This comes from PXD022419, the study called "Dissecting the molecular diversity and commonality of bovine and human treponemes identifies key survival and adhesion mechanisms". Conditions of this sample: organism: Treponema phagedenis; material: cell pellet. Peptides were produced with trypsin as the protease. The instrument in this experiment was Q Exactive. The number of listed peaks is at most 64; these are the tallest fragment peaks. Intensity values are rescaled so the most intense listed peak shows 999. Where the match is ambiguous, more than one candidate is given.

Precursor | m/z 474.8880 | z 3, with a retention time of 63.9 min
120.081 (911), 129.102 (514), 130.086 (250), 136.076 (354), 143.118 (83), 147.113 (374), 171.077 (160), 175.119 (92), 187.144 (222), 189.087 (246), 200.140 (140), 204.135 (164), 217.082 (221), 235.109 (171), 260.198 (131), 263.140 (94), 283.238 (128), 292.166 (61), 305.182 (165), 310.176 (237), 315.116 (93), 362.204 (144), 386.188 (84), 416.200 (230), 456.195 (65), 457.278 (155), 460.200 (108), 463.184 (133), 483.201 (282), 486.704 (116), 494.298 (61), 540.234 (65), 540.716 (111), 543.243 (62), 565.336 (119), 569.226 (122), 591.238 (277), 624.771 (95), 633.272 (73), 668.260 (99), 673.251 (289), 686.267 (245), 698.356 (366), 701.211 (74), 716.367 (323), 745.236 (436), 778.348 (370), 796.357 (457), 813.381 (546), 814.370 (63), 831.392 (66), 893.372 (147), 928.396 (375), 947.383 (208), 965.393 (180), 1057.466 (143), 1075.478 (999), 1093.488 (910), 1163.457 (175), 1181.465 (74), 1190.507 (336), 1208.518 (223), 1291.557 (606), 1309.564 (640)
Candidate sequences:
1) ITDFDDLAAIYK + a calcium ion in place of two protons (+37.947 Da) (site open): 0.90
Protein match: Cytoplasmic filament protein A (cfpA, Q9RR47)
Annotated peaks: 120.08 imm. F, 129.10 y1-H2O, 130.09 y1-NH3, 136.08 imm. Y, 147.11 y1, 187.14 a2, 189.09 TD-CO internal, 217.08 TD internal, 292.17 y2-H2O, 310.18 y2, 416.20 y7++, 494.30 y4, 565.34 y5, 745.24 b6, 813.38 y7-H2O, 814.37 y7-NH3, 831.39 y7, 1075.48 y9-H2O, 1093.49 y9, 1190.51 y10-H2O, 1208.52 y10, 1291.56 y11-H2O, 1309.56 y11